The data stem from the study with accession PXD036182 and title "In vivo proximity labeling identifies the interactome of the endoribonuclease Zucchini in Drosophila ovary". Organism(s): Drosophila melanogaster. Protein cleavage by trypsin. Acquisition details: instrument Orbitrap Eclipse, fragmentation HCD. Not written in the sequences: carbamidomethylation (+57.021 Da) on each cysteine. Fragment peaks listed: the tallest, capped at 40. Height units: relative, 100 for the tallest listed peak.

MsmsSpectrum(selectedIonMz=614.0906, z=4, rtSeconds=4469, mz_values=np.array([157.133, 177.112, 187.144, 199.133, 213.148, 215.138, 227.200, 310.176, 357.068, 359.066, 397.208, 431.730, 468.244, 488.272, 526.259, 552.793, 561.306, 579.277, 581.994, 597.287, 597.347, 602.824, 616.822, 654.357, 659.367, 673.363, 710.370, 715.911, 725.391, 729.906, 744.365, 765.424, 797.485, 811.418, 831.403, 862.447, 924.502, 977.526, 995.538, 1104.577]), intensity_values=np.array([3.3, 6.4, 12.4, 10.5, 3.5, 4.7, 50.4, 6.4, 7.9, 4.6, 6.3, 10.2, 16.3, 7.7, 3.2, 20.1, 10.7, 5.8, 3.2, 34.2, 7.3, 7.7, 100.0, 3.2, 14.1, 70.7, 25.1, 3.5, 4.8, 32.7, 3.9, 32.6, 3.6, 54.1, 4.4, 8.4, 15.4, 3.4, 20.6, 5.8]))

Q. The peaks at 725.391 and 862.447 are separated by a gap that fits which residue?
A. Subtraction gives 137.056, which matches the residue mass of histidine (H) (137.059).

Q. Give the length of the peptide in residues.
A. It has 22 residues.

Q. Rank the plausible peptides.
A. ARPSIEAHLEQILAITIEASYK
Posterior probability: 99%

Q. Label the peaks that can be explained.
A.
187.144	internal IT-CO
215.138	internal IT
310.176	y2
397.208	y3
431.730	b8 2+
468.244	y4
488.272	b9 2+
552.793	b10 2+
579.277	y5-H2O
581.994	b16 3+
597.287	y5
616.822	b11 2+
654.357	b6
673.363	b12 2+
710.370	y6
725.391	b7
729.906	b13 2+
765.424	b14 2+
811.418	y7
862.447	b8
924.502	y8
977.526	y9-H2O
995.538	y9
1104.577	b10

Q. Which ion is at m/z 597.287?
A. m/z 597.287 = y5; the last 5 residues (EASYK), charge 1+.

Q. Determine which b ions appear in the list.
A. b6, b7, b8, b9, b10, b11, b12, b13, b14 and b16.

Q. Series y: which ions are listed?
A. y2, y3, y4, y5, y6, y7, y8 and y9.

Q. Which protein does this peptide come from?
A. FI03275p (CG32164-RA, B5RIL6), residues 1055 to 1076 (other genes whose proteins hold it: 2).